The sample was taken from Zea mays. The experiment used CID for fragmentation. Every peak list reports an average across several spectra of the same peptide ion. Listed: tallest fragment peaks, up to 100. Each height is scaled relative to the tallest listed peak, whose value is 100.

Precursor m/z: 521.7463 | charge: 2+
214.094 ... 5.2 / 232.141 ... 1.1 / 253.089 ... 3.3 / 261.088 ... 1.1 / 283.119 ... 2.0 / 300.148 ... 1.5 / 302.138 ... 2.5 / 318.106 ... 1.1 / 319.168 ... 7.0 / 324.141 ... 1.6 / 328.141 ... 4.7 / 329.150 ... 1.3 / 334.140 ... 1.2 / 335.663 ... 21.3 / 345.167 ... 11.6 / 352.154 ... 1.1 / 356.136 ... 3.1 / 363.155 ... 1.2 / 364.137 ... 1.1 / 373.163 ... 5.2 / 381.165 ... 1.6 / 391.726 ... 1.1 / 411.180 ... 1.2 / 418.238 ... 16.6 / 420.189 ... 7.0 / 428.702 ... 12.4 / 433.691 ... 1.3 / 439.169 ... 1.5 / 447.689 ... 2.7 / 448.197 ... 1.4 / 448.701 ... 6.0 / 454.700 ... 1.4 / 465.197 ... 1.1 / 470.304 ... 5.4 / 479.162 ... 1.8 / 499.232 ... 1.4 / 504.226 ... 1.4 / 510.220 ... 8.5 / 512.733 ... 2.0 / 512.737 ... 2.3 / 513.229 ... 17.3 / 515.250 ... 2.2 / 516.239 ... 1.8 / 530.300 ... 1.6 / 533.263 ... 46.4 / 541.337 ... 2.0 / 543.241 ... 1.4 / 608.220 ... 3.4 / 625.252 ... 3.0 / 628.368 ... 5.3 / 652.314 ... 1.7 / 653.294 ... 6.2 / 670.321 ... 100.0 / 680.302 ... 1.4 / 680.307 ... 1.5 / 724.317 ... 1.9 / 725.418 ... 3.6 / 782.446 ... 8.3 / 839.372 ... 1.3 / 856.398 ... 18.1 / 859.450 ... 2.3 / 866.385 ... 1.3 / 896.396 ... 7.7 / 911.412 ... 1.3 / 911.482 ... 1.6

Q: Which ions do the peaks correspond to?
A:
ion	m/z
y2+	232.141
int. HD	253.089
y3-NH3+	302.138
y3+	319.168
int. WH	324.141
y6++	335.663
a2+	345.167
int. HDV	352.154
b2+	373.163
y4+	418.238
y7-NH3++	420.189
y7++	428.702
int. WHD	439.169
b3+	510.220
prec-H2O++	512.737
prec-NH3++	513.229
y5-H2O+	515.250
y5-NH3+	516.239
y5+	533.263
b4+	625.252
y6-H2O+	652.314
y6-NH3+	653.294
y6+	670.321
b5+	724.317
y7-NH3+	839.372
y7+	856.398

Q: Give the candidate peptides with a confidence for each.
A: WWHDVSGR
Posterior probability: 99%

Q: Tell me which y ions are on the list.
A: y2, y3, y4, y5, y6 and y7.

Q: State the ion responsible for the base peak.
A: The annotation at m/z 670.321 is y6+, which stands for the last 6 residues (HDVSGR), charge 1+.

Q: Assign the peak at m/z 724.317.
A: The peak at m/z 724.317 belongs to b5+, i.e. the first 5 residues (WWHDV), charge 1+.

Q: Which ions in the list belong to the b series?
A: b2, b3, b4 and b5.